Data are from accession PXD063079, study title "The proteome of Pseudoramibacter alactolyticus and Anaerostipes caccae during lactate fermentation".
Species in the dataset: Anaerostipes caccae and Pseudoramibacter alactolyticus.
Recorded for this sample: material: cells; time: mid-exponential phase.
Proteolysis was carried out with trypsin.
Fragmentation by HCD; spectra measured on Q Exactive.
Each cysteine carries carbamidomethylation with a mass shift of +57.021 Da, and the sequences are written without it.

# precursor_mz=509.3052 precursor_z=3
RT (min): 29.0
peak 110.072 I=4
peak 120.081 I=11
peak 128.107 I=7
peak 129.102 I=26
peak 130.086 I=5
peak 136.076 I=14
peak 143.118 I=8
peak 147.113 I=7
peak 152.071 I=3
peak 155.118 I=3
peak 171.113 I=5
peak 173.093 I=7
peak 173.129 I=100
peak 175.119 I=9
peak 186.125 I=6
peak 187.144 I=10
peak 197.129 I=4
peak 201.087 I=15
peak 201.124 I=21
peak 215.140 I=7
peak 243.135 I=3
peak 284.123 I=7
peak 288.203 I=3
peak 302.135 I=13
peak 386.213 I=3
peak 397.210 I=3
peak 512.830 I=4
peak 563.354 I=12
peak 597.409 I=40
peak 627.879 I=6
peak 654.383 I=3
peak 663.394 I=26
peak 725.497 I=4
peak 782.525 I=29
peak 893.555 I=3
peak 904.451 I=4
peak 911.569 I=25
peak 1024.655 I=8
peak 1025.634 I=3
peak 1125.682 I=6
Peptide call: TVAETLEGKPVIIR (prob. 99%)
Modified residues: none
Molecular formula: C68H120N18O21
Theoretical neutral mass: 1524.8875 Da
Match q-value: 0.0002
Protein: Phosphoenolpyruvate-protein phosphotransferase (ptsP, B0MJA7)
Taxon: Anaerostipes caccae
Neutral mass: 1524.894 Da
Peaks accounted for:
173.129,a2
597.409,y5
782.525,y7
663.394,y12(2+)
911.569,y8
201.124,b2
201.087,internal AE
302.135,internal AET
563.354,y10(2+)
187.144,internal TL-CO
175.119,y1
1024.655,y9
143.118,internal VA-CO
173.093,internal AE-CO
215.140,internal TL
284.123,internal AET-H2O
186.125,internal GK
627.879,y11(2+)
171.113,internal VA
197.129,internal PV
512.830,y9(2+)
654.383,y12-H2O(2+)
243.135,internal LE
288.203,y2
893.555,y8-H2O